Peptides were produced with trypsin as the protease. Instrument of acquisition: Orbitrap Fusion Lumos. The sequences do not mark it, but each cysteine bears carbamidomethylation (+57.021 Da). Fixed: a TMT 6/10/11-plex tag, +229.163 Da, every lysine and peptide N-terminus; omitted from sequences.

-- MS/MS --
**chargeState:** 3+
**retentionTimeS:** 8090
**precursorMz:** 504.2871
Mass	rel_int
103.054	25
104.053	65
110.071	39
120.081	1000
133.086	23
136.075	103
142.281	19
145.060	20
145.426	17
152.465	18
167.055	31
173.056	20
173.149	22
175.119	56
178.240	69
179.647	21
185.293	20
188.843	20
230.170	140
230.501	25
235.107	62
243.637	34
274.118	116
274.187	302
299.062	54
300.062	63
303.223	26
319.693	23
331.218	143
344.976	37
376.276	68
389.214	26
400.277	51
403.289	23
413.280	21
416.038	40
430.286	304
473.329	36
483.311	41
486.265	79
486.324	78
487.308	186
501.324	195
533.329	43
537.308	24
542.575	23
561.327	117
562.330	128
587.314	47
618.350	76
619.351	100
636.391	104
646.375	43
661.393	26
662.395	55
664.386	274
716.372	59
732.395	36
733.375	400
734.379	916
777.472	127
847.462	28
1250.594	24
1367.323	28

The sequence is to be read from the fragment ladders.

Precursor: m/z 504.2871; charge: 3+; neutral mass: 1509.839 Da.

y series, C-terminal end first, starting from the mass of water plus a proton (19.018):
y1 175.119: +156.101 = R
y2 274.187: +99.068 = V
y3 389.214: +115.027 = D
y4 486.265: +97.051 = P
y5 587.314: +101.049 = T
y6 734.379: +147.065 = F
y7 847.462: +113.083 = L/I
From the last y ion up to MH+: 663.38 = a gap (residues unknown)

Here is the b series, read from the N-terminus and starting from a proton (1.007):
b2 400.277: +399.270 = possibly A + V, or G + L/I, after taking off the terminal +229.16
b3 501.324: +101.047 = T
b4 664.386: +163.062 = Y
b5 777.472: +113.086 = L/I

The steps fix <399.270>TYLFTPDVR, where a mass stands for residues that they leave open. Read L as L or I.

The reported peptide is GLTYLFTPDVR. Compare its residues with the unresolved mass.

399.270: (tmt)-GL, 399.268 by calculation
The whole peptide comes to 1509.839 Da, against 1509.839 measured.

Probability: 99%
Fragment matches: y1 (175.119) | y2 (274.187) | y3 (389.214) | y4 (486.265) | y4++ (243.637) | y5 (587.314) | y6 (734.379) | y7 (847.462) | b2 (400.277) | b3 (501.324) | b4 (664.386) | b5 (777.472) | y6-H2O (716.372) | b3-H2O (483.311) | b4-H2O (646.375) | a3 (473.329) | a4 (636.391) | Imm-F (120.081) | Imm-Y (136.075) | tag ion (230.170)